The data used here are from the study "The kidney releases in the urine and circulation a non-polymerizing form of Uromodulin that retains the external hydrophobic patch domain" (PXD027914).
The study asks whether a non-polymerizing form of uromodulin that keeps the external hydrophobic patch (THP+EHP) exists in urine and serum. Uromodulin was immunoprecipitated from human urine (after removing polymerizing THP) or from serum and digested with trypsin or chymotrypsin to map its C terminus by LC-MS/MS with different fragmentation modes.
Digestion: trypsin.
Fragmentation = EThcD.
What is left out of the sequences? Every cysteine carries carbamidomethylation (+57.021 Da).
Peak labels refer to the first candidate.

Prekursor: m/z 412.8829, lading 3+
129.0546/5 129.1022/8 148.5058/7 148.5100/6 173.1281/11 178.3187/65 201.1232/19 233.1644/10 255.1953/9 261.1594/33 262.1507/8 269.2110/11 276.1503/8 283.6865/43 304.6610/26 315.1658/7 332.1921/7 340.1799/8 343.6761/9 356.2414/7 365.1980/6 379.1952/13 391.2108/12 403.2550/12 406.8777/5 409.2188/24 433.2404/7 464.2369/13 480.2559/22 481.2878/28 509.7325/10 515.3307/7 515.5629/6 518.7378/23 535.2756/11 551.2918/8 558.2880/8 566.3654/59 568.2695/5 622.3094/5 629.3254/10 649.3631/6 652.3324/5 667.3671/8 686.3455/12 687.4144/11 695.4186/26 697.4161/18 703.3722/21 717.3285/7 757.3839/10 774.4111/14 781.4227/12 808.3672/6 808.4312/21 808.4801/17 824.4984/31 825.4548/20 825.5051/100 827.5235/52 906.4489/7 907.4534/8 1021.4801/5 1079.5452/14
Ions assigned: 262.15: y2 +SR | 409.22: y3 +F | 480.26: y4 +A | 551.29: y5 +A | 276.15: y5 2+ | 304.66: y6 2+ +G | 340.18: y7 2+ +A | 464.24: z4 | 535.28: z5 +A | 906.45: z10 | 1021.48: z11 +D | 315.17: b3 +AKD | 558.29: b6 +TAA | 629.33: b7 +A | 686.35: b8 +G | 343.68: b8 2+ | 757.38: b9 +A | 379.20: b9 2+ | 332.19: c3 +AKD | 433.24: c4 +T | 703.37: c8 | 774.41: c9 +A | 1079.55: c12 +AFS | 391.21: y3-H2O | 406.88: prec-H2O 3+
Matches:
1) AKDTAAAGAAFSR (prob. 99%)
Mods: none
Chemical formula: C52H85N17O18
Monoisotopic mass: 1235.6258 Da
Mass error: +0.8 ppm
Explained intensity: 28%
Bond coverage: 10 of 12
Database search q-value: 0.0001